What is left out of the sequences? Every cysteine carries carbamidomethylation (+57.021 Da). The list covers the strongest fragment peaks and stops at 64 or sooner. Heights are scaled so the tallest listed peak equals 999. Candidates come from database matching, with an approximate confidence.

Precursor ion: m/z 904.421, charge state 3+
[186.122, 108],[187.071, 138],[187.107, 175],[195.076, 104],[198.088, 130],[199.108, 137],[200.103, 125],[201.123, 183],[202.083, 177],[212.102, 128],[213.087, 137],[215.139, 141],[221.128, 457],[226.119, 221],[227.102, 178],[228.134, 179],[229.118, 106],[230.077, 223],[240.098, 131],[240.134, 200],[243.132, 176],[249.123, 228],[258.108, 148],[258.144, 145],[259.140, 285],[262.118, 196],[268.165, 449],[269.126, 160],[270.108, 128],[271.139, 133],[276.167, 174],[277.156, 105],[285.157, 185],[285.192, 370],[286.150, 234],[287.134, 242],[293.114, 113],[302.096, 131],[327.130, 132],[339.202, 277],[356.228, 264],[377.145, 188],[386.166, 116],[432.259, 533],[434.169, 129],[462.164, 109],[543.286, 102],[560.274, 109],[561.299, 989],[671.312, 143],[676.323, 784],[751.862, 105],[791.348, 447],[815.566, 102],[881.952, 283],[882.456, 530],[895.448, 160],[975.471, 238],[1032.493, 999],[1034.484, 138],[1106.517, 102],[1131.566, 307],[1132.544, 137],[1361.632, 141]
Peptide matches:
1. LK(carb)AADQM(ox)TGQTFNDVGALDDEGVTR (40%)
2. anything else (60%)
Measured neutral mass: 2710.241 Da
Annotated peaks: 1032.493 y10 | 561.299 y5 | 676.323 y6 | 432.259 y4 | 221.128 int(TF-CO) | 268.165 b2-NH3 | 791.348 y7 | 285.192 b2 | 1131.566 y11 | 259.140 y2-NH3 | 339.202 b3-NH3 | 356.228 b3 | 287.134 int(TGQ) | 249.123 int(TF) | 230.077 int(ND) | 240.134 int(GVT-H2O) | 262.118 int(FN) | 377.145 int(FND) | 201.123 int(VT) | 228.134 int(VGA) | 202.083 int(ND-CO) | 276.167 y2 | 269.126 int(TGQ-H2O) | 258.108 int(AAD) | 258.144 int(GVT) | 187.071 int(AD) | 302.096 int(DEG) | 434.169 int(QM(ox)TG) | 386.166 int(AADQ) | 462.164 int(ADQM(ox)) | 229.118 int(LD) | 543.286 y5-H2O

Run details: The proteins underwent trypsin digestion. Fragmentation technique: HCD.